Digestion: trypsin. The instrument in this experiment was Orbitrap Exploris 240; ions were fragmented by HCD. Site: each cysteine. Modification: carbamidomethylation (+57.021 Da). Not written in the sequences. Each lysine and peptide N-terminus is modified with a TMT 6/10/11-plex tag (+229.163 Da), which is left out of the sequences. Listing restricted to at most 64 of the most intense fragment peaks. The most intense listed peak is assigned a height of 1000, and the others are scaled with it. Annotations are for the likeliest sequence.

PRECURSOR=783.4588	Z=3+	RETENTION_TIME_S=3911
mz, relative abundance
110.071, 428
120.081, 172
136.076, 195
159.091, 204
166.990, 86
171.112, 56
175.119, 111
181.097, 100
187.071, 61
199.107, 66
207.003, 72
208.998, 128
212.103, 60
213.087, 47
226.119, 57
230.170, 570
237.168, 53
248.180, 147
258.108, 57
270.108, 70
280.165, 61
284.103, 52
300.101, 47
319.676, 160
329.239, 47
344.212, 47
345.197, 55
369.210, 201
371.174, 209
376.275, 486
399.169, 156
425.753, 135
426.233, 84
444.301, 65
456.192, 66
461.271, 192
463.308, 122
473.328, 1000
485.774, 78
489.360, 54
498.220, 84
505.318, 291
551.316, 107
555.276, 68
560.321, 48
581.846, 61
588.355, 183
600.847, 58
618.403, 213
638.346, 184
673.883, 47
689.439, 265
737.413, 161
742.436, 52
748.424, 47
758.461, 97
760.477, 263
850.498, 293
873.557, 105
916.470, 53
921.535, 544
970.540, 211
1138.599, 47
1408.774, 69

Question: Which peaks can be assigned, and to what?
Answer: y1 376.28; y2 505.32; y3 618.40; y4 689.44; y5 760.48; y6 873.56; b4 638.35; b4++ 319.68; b5 737.41; b5++ 369.21; b6 850.50; b6++ 425.75; b7 921.54; b7++ 461.27; b9++ 560.32; b11++ 673.88; b9-H2O++ 551.32; b10-H2O++ 600.85; int PT-CO 171.11; int PT-H2O 181.10; int PT 199.11; int QE 258.11; int PTVQ 426.23; int PTVQE 555.28; immonium H 110.07; cleaved tag 230.17

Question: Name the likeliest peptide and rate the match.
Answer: GHVDVLAPTVQELAALEK
Probability: 0.99

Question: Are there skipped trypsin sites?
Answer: No missed sites.

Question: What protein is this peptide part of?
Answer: ATP-dependent RNA helicase DDX1 (Ddx1, Q91VR5), residues 703 to 720.

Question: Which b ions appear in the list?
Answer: b4, b5, b6, b7, b9 and b11.